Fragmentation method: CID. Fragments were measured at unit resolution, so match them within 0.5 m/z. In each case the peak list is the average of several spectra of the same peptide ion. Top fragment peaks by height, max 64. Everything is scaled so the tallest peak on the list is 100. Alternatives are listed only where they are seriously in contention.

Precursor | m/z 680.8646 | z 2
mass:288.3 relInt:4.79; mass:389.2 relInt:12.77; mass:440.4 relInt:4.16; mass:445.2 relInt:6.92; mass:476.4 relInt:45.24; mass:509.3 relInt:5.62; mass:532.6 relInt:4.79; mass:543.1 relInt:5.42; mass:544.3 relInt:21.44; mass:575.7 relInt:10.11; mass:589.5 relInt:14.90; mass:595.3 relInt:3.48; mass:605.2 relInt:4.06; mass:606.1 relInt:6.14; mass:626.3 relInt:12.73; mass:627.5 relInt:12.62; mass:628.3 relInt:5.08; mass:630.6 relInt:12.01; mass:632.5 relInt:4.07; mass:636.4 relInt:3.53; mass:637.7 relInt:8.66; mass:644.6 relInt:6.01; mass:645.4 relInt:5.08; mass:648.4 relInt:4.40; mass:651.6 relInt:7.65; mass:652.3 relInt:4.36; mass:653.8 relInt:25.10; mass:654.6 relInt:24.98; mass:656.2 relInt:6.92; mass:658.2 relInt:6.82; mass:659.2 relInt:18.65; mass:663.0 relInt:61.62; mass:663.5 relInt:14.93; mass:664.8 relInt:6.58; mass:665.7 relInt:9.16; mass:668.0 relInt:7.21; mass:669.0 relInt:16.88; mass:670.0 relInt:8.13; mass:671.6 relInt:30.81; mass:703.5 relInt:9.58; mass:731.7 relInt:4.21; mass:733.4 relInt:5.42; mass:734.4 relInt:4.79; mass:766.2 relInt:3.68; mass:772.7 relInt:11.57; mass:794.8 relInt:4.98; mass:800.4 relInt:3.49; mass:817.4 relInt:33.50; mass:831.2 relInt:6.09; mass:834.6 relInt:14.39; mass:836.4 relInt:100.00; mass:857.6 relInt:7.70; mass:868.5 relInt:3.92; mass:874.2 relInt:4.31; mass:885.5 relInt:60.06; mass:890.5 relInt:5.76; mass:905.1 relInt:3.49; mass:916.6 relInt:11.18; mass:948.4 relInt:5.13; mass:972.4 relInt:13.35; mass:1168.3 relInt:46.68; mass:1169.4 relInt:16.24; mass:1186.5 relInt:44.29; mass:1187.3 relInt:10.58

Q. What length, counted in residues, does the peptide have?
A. It has 12 residues.

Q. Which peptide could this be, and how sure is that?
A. {"Q[Gln->pyro-Glu]VSFVNNISTIR": 0.99}

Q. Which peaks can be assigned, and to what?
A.
288.3 → y2
389.2 → y3
445.2 → b4
476.4 → y4
544.3 → b5
575.7 → y10(2+)
589.5 → y5
658.2 → b6
671.6 → prec-18(2+)
703.5 → y6
800.4 → y7-17
817.4 → y7
868.5 → b8-17
885.5 → b8
916.6 → y8
972.4 → b9
1186.5 → b11
1187.3 → b11 13C

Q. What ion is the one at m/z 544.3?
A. Identity of m/z 544.3: b5 - the first 5 residues (QVSFV), charge 1+.